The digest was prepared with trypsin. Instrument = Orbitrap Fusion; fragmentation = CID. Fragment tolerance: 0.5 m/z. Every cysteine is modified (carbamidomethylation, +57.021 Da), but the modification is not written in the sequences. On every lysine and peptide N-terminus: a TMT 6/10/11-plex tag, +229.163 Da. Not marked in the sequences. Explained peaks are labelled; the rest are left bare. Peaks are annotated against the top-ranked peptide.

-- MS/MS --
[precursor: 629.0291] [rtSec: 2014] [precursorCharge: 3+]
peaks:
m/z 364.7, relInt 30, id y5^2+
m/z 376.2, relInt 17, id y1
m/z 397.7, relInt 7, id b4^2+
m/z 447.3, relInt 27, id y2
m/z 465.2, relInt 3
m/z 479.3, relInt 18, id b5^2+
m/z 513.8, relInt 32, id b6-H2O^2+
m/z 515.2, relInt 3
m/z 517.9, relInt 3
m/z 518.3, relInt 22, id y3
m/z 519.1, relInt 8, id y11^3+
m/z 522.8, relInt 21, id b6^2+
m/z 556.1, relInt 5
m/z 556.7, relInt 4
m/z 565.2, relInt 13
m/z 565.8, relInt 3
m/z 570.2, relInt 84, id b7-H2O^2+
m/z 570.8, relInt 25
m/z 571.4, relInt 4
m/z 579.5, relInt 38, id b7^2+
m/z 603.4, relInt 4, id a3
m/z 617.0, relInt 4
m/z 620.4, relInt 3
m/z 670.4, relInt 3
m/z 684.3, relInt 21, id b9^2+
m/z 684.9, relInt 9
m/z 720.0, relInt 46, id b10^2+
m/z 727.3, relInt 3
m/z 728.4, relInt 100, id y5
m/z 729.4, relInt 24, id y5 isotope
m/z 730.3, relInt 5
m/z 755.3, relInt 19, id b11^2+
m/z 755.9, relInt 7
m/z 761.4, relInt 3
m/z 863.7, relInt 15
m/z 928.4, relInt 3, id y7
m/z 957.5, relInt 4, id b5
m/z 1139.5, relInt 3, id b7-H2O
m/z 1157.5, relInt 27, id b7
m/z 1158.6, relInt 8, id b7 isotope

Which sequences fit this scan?
TYHYYSLPLAAK
Probability correct: 0.99
Other candidates: none in contention

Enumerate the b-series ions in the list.
b4, b5, b6, b7, b9, b10 and b11.

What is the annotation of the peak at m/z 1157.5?
The signal at m/z 1157.5 corresponds to b7, namely the first 7 residues (TYHYYSL), charge 1+.

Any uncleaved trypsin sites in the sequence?
No missed cleavages.